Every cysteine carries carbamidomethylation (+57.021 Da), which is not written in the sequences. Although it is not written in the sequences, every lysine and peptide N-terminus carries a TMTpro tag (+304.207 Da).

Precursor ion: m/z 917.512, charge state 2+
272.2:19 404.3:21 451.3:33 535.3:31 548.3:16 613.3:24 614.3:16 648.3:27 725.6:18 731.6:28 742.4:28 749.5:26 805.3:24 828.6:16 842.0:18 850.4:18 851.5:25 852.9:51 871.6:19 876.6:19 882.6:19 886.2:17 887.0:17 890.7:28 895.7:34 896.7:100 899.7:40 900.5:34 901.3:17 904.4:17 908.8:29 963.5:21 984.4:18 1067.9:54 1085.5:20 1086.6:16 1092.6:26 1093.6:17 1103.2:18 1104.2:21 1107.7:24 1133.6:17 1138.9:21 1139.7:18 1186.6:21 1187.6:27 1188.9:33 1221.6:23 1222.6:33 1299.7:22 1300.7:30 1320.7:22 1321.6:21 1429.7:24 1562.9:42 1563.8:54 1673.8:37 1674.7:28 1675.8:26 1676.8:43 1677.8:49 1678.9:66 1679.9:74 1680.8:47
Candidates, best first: {"TELTTLEEVLEPR": "99%"}
PTMs: only the fixed ones
Matched intensity: 25%
Backbone bonds with an ion: 9 of 12
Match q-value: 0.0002
Protein's organism: Homo sapiens
Order taken from the database: T1-E2, L10-E11, P12-R13
Explained peaks:
272.2  y2 +PR
613.3  y5 +VLE
742.4  y6 +E
871.6  y7 +E
984.4  y8 +L
1085.5  y9 +T
1186.6  y10 +T
1299.7  y11 +L
535.3  b2 +TE
648.3  b3 +L
749.5  b4 +T
850.4  b5 +T
963.5  b6 +L
1092.6  b7 +E
1221.6  b8 +E
1320.7  b9 +V
1562.9  b11 +LE
1086.6  y9 isotope
1093.6  b7 isotope
1321.6  b9 isotope

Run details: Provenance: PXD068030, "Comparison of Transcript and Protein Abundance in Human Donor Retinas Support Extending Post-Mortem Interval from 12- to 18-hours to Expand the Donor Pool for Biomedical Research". The sample analysed here came from Homo sapiens. The sample: material: retina (macular punch inferior to fovea); mixed in multiplex: post-mortem interval 12 h and 18 h, 7 donors; fraction: high pH fraction 21% acetonitrile. Cleavage enzyme: trypsin. The spectra come from Orbitrap Eclipse, and fragmentation was by CID. Fragment tolerance: 0.5 m/z.